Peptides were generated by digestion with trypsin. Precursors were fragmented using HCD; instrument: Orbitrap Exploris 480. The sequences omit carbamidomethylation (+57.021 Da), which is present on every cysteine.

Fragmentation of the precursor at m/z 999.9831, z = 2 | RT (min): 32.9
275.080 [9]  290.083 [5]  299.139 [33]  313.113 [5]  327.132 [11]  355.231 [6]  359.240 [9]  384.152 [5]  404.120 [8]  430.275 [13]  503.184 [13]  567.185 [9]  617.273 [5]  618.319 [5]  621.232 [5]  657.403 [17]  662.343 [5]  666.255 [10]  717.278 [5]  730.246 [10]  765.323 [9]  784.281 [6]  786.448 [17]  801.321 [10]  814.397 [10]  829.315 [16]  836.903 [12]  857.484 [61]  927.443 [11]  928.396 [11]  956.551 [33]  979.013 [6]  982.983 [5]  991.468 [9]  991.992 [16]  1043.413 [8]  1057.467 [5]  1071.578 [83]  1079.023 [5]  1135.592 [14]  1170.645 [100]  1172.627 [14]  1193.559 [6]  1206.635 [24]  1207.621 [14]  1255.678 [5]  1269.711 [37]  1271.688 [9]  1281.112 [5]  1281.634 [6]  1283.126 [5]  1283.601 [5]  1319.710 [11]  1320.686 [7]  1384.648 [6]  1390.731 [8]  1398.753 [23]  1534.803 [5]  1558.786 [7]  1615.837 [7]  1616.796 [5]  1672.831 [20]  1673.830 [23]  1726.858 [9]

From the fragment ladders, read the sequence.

Precursor: m/z 999.9831; charge: 2+; neutral mass: 1997.952 Da.

y series, read from the C-terminus, beginning at water plus a proton (19.018):
y 359.240: +340.222 = a stretch of undetermined residues
y 430.275: +71.035 = A
y 657.403: +227.128 = a gap that may be A + R, or L/I + N, or Q + V (this step gives no order)
y 786.448: +129.045 = E
y 857.484: +71.036 = A
y 956.551: +99.067 = V
y 1071.578: +115.027 = D
y 1170.645: +99.067 = V
y 1269.711: +99.066 = V
y 1398.753: +129.042 = E
y 1558.786: +160.033 = C(+57.02)
y 1672.831: +114.045 = a mass that would fit N, or G + G
What remains between the final y ion and the whole peptide (MH+)? 326.13 = a mass that would fit Y + Y

b ladder, read from the N-terminal end, beginning with a proton (1.007):
b2 327.132: +326.125 = a mass that would fit Y + Y
b3 384.152: +57.020 = G
b 730.246: +346.094 = a gap that may be C(+57.02) + W (this step gives no order)
b 829.315: +99.069 = V
b 928.396: +99.081 = V
b 1043.413: +115.017 = D

From b 384.152, y 1558.786 and the neutral mass: 57.03 = G

Combined: <gap 326.125>GGCEVVDVAE<gap 227.128>A<gap 340.222>. These steps give only the mass of each gap.

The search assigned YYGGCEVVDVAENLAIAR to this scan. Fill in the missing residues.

- YY: calculated 326.127, observed 326.125
- NL: calculated 227.127, observed 227.128
- IAR: calculated 340.222, observed 340.222
Whole peptide: calculated 1997.952 Da, measured 1997.952.

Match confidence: firm
Peak labels:
int(GGC) 275.08
a2 299.14
b2 327.13
y3 359.24
b3 384.15
int(GGCE) 404.12
y4 430.28
y6 657.40
b6 730.25
y7 786.45
a7 801.32
b7 829.32
y8 857.48
b8 928.40
y9 956.55
precursor-NH3++ 991.47
b9 1043.41
y10 1071.58
y11 1170.65
y12 1269.71
y13 1398.75
y14 1558.79
y16 1672.83
y16 M+1 1673.83
Probable co-eluting peptide: TFGCGSAIASSSLVTEWVK/2 at m/z 1000.49, with y10 1135.59, y11 1206.64, y12 1319.71, y15 1534.80